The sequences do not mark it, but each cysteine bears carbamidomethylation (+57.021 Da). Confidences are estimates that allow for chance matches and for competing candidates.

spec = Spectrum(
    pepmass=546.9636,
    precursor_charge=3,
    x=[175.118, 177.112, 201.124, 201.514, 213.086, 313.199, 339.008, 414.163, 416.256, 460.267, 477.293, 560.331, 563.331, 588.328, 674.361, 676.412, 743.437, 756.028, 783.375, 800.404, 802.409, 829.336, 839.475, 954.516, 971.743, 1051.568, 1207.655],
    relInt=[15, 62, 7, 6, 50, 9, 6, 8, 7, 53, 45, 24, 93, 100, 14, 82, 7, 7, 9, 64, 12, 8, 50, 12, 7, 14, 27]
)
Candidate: RVGFQPDYLFQLR [0.99]
Molecular formula: C77H115N21O19 | Monoisotopic mass: 1637.8678 Da | Error: +0.7 ppm | Cleavages seen: 9 of 12 | Protein: Probable clathrin heavy chain 1 (chc-1, P34574) | Position in protein: 505-517 | Protein's organism: Caenorhabditis elegans
Labelled peaks: 175.118 = y1, 213.086 = PD internal, 313.199 = b3, 416.256 = y3, 460.267 = b4, 560.331 = a5, 563.331 = y4, 588.328 = b5, 676.412 = y5, 783.375 = b7-NH3, 800.404 = b7, 839.475 = y6, 954.516 = y7, 1051.568 = y8

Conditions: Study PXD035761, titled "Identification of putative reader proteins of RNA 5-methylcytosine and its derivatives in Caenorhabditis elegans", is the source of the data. The sample material stems from Caenorhabditis elegans. Conditions of this sample: material: whole worm lysate, RNA bait pulldown; time: gravid adult; medium: NGM plates with E. coli HB101. Protease used: trypsin. Instrument = Q Exactive. Peaks come from MaxQuant's processed lists, in which most multiply charged fragments are given as 1+.